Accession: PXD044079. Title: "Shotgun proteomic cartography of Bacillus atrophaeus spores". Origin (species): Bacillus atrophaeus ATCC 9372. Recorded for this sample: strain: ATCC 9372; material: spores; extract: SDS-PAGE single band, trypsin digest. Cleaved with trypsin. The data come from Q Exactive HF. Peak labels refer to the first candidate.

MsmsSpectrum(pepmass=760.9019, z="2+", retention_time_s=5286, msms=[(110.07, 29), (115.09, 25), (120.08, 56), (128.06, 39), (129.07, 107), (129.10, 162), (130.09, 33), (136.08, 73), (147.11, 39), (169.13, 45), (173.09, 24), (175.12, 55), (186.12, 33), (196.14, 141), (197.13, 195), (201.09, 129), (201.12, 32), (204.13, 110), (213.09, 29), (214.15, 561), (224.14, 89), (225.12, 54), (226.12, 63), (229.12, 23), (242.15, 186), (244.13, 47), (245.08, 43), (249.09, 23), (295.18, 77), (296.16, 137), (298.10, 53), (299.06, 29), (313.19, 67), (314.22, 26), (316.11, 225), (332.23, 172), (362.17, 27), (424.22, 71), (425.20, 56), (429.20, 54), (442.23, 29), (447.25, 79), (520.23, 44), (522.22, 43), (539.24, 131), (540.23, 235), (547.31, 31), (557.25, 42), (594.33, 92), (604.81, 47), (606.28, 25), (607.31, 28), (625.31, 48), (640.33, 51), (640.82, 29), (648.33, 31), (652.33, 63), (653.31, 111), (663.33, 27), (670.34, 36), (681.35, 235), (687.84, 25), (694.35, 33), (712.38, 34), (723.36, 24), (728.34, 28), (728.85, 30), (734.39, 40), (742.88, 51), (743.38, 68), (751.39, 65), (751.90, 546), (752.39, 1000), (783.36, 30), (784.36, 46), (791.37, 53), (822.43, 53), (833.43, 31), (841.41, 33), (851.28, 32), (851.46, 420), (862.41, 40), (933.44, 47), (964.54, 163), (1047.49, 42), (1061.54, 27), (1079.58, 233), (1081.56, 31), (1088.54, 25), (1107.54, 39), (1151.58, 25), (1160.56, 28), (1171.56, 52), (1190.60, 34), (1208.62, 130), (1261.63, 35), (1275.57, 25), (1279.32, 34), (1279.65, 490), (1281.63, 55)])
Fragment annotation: 147.11 [y1 +K], 204.13 [y2 +G], 332.23 [y3 +K], 447.25 [y4 +D], 594.33 [y5 +F], 681.35 [y6 +S], 752.39 [y7 +A], 851.46 [y8 +V], 964.54 [y9 +I], 1079.58 [y10 +D], 1208.62 [y11 +E], 604.81 [y11 2+], 1279.65 [y12 +A], 640.33 [y12 2+], 242.15 [b2 +QI], 313.19 [b3 +A], 442.23 [b4 +E], 557.25 [b5 +D], 670.34 [b6 +I], 687.84 [b13 2+], 129.10 [y1-H2O], 130.09 [y1-NH3], 186.12 [y2-H2O], 314.22 [y3-H2O], 663.33 [y6-H2O], 734.39 [y7-H2O], 1061.54 [y10-H2O], 1190.60 [y11-H2O], 1261.63 [y12-H2O], 224.14 [b2-H2O], 225.12 [b2-NH3], 295.18 [b3-H2O], 296.16 [b3-NH3], 424.22 [b4-H2O], 425.20 [b4-NH3], 539.24 [b5-H2O], 540.23 [b5-NH3], 652.33 [b6-H2O], 653.31 [b6-NH3], 751.39 [b7-H2O], 822.43 [b8-H2O], 1171.56 [b11-H2O], 214.15 [a2], 751.90 [precursor-H2O 2+], 173.09 [AE-CO internal], 201.09 [AE internal], 201.12 [DI-CO internal], 229.12 [DI internal], 244.13 [DK internal], 245.08 [ED internal], 298.10 [AED-H2O internal], 316.11 [AED internal], 429.20 [IAED internal], 120.08 [immonium F]
Match: QIAEDIVASFDKGK
Confidence: high
Alternatives: n/a
Molecular formula: C67H109N17O23 | Calculated monoisotopic mass: 1519.7882 Da | Mass error: +0.7 ppm | Bonds covered: 12 of 13 | Protein's organism: Bacillus atrophaeus | Neutral mass: 1519.789 Da